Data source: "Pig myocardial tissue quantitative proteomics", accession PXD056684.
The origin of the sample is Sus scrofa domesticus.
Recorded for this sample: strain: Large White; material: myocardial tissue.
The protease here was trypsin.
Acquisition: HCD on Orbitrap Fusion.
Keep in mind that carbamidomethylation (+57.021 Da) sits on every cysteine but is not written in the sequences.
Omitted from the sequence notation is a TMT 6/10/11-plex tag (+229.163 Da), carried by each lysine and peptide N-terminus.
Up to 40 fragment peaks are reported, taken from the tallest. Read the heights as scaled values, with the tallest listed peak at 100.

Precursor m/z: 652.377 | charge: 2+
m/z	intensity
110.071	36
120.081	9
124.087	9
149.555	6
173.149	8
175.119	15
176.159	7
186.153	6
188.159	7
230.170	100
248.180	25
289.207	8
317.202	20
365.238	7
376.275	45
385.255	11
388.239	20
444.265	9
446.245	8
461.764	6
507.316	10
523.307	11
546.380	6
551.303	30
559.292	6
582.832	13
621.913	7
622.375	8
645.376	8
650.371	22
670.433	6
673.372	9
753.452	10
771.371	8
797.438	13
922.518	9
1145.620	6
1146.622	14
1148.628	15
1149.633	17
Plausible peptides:
1) SAYVFMK (very high, 99%)
Mods: only the fixed ones | Calculated monoisotopic mass: 1302.7412 Da | Share of listed intensity explained: 52% | Bonds covered: 6 of 6 | Neutral mass: 1302.739 Da | Order not fixed by the main ion series: none
Annotated peaks:
110.071	36	?
120.081	9	immonium F
124.087	9	?
149.555	6	?
173.149	8	?
175.119	15	?
176.159	7	?
186.153	6	?
188.159	7	?
230.170	100	tag ion
248.180	25	?
289.207	8	a1
317.202	20	b1
365.238	7	?
376.275	45	y1
385.255	11	?
388.239	20	b2
444.265	9	?
446.245	8	?
461.764	6	?
507.316	10	y2
523.307	11	a3
546.380	6	?
551.303	30	b3
559.292	6	?
582.832	13	?
621.913	7	?
622.375	8	a4
645.376	8	?
650.371	22	b4
670.433	6	?
673.372	9	?
753.452	10	y4
771.371	8	?
797.438	13	b5
922.518	9	?
1145.620	6	?
1146.622	14	?
1148.628	15	?
1149.633	17	?